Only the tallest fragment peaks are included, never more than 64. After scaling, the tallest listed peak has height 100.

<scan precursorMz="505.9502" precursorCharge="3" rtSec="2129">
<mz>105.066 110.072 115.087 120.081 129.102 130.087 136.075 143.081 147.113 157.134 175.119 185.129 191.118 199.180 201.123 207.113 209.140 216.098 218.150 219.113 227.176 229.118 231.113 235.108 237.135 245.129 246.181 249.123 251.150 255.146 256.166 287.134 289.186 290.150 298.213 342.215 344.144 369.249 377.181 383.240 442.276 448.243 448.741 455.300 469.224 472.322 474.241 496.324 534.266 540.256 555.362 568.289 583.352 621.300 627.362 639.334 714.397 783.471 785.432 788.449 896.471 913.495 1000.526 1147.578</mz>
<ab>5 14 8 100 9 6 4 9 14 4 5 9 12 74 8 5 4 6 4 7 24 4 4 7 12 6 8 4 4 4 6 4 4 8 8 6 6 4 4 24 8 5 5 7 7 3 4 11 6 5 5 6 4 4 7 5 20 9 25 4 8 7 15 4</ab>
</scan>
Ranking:
1) LLAAFSQASMIHVK (prob. 0.99)
Mods: none | Calculated mass: 1514.8279 Da | Error: +0.6 ppm | Matched intensity: 79% | Cleavages seen: 12 of 13 | Precursor neutral mass: 1514.829 Da
Labelled peaks: 147.113: y1, 246.181: y2, 383.240: y3, 496.324: y4, 627.362: y5, 714.397: y6, 785.432: y7, 913.495: y8, 1000.526: y9, 227.176: b2, 298.213: b3, 369.249: b4, 129.102: y1-18, 130.087: y1-17, 896.471: y8-17, 448.243: y8-18^2, 448.741: y8-17^2, 199.180: a2, 115.087: int. AA-28, 143.081: int. AA, 157.134: int. LA-28, 185.129: int. LA, 191.118: int. AF-28, 207.113: int. FS-28, 209.140: int. HV-28, 216.098: int. SQ, 219.113: int. AF, 235.108: int. FS, 237.135: int. HV, 251.150: int. IH, 256.166: int. LAA, 287.134: int. SQA, 290.150: int. AAF, 377.181: int. AAFS, 469.224: int. SMIH, 110.072: immonium H, 120.081: immonium F
Further peaks fit a co-eluting peptide: VEDLLGLPR, 2+, precursor 506.30. Ions: 175.119: y1, 229.118: b2, 344.144: b3, 442.276: y4, 555.362: y5, 783.471: y7

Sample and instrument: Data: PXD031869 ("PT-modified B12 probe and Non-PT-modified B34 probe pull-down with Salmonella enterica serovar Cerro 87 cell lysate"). Sample from Salmonella enterica subsp. enterica serovar Cerro. Experimental condition: strain: Cerro 87; material: cell lysate pull-down; medium: LB; treatment: PT-modified DNA probe B12 pull-down. Digestion protease: trypsin. The measurements were made on Q Exactive.